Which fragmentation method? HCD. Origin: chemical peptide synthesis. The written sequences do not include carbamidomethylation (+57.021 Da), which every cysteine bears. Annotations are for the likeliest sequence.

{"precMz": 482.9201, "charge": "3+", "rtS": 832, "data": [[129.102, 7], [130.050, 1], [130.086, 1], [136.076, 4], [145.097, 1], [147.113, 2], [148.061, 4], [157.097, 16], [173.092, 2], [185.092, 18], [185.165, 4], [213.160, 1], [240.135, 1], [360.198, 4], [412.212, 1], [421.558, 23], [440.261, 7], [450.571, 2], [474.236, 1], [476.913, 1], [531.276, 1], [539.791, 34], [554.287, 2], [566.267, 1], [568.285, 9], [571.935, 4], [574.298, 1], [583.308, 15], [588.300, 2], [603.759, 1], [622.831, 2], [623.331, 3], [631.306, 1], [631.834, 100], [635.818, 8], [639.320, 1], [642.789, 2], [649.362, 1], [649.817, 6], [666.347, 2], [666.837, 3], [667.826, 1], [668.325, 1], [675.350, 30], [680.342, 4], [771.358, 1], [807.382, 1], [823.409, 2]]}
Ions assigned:
y4 440.261
y10++ 539.791
y11++ 583.308
y12++ 631.834
y12+++ 421.558
y13++ 675.350
y13+++ 450.571
b2 185.092
y6-NH3 680.342
y10-NH3++ 531.276
y11-H2O++ 574.298
y12-H2O++ 622.831
y13-H2O++ 666.347
y13-NH3++ 666.837
a2 157.097
precursor-H2O+++ 476.913
int PGRAQE 639.320
y12-H2O++ M+1 623.331
Sequences that fit:
1. PSPSPGRAQEPAPR | 0.90
Molecular formula: C61H99N21O20 | Monoisotopic mass: 1445.7375 Da | Explained intensity: 77% | Cleavages seen: 5 of 13 | Measured neutral mass: 1445.738 Da | Residues the ladder does not order: P5-E10, P11-R14